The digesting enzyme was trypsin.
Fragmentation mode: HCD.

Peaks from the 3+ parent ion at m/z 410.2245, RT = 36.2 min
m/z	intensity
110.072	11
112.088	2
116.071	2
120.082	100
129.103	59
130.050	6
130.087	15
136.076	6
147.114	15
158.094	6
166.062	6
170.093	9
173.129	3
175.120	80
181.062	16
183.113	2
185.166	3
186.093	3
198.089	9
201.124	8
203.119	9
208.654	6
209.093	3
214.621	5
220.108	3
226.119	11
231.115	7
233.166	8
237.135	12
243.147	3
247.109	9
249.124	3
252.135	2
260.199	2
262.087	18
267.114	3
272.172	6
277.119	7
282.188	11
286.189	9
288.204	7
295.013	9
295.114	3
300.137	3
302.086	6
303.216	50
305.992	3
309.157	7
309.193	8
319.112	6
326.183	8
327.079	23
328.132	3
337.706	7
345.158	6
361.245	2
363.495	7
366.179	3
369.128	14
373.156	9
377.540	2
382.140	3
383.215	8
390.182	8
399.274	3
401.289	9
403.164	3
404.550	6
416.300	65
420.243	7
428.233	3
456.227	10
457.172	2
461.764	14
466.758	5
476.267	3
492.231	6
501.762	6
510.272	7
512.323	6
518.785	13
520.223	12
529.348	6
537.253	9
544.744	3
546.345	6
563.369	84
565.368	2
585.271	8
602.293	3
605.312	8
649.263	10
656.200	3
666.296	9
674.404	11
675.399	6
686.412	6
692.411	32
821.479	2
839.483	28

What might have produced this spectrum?
KNM[+15.9949]FEFLKR [99%]

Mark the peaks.
imm(F) = 120.082; y4 = 563.369; y1 = 175.120; y3 = 416.300; y2 = 303.216; y5 = 692.411; y6 = 839.483; internal NM[+15.9949] = 262.087; b4-NH3 = 520.223; y5-H2O = 674.404; y4^2+ = 282.188; b2-NH3 = 226.119; b5-NH3 = 649.263; b5 = 666.296; b3-NH3 = 373.156; y2-NH3 = 286.189; b4 = 537.253; b3-CH4SO = 326.183; b3 = 390.182; internal FE = 277.119; y5-H2O^2+ = 337.706; y6^2+ = 420.243; precursor-NH3^3+ = 404.550; y1-NH3 = 158.094; y4-NH3 = 546.345; y3^2+ = 208.654; b5-CH4SO = 602.293; y3-NH3 = 399.274; internal FE-CO = 249.124; internal M[+15.9949]F = 295.114; b2 = 243.147; y6-H2O = 821.479; imm(R-NH3) = 112.088

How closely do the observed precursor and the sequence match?
That is an error of +6.7 ppm, since the calculated m/z is 410.2217.